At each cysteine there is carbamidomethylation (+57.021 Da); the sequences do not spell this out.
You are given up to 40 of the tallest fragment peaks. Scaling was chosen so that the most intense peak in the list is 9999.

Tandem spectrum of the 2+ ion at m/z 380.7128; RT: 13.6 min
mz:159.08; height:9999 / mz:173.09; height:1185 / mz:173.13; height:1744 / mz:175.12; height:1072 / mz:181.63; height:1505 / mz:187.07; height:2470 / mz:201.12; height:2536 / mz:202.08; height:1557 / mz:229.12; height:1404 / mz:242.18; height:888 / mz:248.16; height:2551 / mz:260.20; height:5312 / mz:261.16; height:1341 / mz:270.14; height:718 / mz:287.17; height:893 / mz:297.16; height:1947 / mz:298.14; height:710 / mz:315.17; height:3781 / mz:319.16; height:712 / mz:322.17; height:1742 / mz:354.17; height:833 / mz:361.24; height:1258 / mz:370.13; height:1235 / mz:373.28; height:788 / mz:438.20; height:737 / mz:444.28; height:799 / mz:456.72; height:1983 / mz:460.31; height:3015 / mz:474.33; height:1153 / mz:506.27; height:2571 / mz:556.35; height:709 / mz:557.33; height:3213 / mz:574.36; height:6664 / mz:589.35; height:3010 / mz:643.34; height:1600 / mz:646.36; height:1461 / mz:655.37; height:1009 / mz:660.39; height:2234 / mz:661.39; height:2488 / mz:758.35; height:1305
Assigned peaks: 159.08 a2, 173.13 internal SI-CO, 187.07 b2, 201.12 internal SI, 202.08 internal NS, 242.18 y2-H2O, 260.20 y2, 297.16 internal NSI-H2O, 315.17 internal NSI, 370.13 b4-H2O, 373.28 y3, 460.31 y4, 556.35 y5-H2O, 557.33 y5-NH3, 574.36 y5
Putative peptide: DANSIIK, almost certain, 98%
Modifications: none | Elemental formula: C32H57N9O12 | Explained intensity: 56% | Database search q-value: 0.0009 | Species: Saccharomyces cerevisiae | Stretches of unproven order: D1-A2, I6-K7

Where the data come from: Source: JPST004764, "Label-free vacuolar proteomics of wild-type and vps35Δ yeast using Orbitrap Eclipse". The sample was sourced from Saccharomyces cerevisiae. Protease for the digest: trypsin. Acquisition details: instrument Orbitrap Eclipse, fragmentation HCD.